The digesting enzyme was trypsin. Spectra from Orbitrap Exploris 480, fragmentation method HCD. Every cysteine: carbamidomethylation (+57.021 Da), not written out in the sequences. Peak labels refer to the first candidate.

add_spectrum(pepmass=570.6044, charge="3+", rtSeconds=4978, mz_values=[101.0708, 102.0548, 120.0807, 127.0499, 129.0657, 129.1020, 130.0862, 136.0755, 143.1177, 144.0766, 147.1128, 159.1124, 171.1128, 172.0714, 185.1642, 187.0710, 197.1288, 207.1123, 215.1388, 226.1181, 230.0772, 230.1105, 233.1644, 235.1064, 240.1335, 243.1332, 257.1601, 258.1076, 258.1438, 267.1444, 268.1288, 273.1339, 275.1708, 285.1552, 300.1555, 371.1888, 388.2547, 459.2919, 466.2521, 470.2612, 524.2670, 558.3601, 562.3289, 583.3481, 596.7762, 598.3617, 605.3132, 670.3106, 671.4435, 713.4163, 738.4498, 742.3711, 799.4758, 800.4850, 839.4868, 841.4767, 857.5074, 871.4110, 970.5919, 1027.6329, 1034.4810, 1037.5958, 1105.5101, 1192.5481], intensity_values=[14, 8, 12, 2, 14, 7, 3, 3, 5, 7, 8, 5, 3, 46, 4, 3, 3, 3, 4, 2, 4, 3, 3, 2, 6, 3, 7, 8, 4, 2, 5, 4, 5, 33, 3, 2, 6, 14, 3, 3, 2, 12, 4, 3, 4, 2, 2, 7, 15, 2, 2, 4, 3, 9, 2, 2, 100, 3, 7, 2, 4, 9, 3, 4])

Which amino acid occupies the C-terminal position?
It is lysine (K).

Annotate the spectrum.
147.1128 y1; 605.3132 y5; 742.3711 y6; 871.4110 y7; 1034.4810 y8; 1192.5481 y10; 596.7762 y10^2; 670.3106 y11^2; 129.0657 b2; 258.1076 b3; 371.1888 b4; 129.1020 y1-H2O; 130.0862 y1-NH3; 258.1438 y2-H2O; 101.0708 a2; 230.1105 a3; 102.0548 imm. E; 120.0807 imm. F; 136.0755 imm. Y

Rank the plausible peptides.
GAELFSAYEHELSEK
Match probability: 0.99
Probably mixed in: NGIGELVALQK (2+), giving 172.0714 b2; 275.1708 y2; 285.1552 b3; 388.2547 y3; 459.2919 y4; 558.3601 y5; 671.4435 y6; 800.4850 y7; 857.5074 y8; 970.5919 y9